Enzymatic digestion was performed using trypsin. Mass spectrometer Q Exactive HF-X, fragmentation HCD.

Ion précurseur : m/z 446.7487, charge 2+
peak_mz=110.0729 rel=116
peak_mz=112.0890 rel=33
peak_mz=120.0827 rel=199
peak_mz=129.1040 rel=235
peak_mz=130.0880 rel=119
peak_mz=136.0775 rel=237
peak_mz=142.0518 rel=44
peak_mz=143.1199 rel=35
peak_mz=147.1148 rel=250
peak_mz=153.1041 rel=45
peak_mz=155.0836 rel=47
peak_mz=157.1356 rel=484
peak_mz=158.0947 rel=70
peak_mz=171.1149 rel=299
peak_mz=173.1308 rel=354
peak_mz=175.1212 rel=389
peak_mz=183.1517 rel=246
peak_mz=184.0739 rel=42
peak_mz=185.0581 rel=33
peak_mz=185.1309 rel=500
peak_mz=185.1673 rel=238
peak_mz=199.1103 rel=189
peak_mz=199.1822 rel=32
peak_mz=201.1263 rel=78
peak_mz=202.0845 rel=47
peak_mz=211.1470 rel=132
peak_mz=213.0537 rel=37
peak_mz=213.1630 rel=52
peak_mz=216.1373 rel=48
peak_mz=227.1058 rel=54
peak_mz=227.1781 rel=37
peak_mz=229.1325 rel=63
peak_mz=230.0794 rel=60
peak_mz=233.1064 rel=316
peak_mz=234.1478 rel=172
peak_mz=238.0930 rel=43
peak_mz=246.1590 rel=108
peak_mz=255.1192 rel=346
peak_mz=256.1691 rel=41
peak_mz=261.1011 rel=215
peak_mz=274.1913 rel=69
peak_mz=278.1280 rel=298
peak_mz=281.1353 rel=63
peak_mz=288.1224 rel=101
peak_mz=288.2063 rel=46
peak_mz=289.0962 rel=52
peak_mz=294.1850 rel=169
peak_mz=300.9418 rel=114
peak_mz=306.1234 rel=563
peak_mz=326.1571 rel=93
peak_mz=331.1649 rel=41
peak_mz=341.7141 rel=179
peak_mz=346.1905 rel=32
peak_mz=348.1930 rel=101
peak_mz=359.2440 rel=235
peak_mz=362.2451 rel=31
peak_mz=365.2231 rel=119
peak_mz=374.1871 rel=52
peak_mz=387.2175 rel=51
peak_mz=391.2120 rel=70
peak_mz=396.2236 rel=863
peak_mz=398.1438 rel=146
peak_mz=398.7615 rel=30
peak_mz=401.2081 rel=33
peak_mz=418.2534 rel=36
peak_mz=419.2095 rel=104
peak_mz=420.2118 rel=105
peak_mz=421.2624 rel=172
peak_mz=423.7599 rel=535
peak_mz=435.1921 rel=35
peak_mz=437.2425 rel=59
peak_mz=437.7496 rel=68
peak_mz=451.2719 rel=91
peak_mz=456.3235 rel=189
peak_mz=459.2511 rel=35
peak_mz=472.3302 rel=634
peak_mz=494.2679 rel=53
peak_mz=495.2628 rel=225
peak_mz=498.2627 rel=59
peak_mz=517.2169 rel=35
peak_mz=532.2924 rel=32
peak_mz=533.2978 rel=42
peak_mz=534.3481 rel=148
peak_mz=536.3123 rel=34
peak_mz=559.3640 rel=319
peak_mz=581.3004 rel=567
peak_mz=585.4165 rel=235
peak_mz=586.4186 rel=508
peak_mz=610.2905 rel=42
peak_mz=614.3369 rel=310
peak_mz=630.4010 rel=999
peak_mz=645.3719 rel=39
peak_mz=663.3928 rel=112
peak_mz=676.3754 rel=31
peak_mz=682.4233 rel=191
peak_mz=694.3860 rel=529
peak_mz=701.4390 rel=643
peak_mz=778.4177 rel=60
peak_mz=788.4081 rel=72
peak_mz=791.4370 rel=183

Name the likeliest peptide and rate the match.
TPLSEAFK, near certain

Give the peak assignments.
396.2236 is y7++; 581.3004 is y5; 694.3860 is y6; 171.1149 is a2; 147.1148 is y1; 129.1040 is y1-H2O; 120.0827 is imm. F; 199.1103 is b2; 791.4370 is y7; 294.1850 is y2; 130.0880 is y1-NH3; 365.2231 is y3; 288.1224 is internal SEA; 348.1930 is y3-NH3; 498.2627 is internal PLSEA; 494.2679 is y4; 387.2175 is y7-H2O++; 435.1921 is internal SEAF; 401.2081 is internal LSEA; 676.3754 is y6-H2O
Probably mixed in: NDELFVR (2+), giving 175.1212 is y1; 230.0794 is b2; 274.1913 is y2; 421.2624 is y3; 534.3481 is y4; 663.3928 is y5; 778.4177 is y6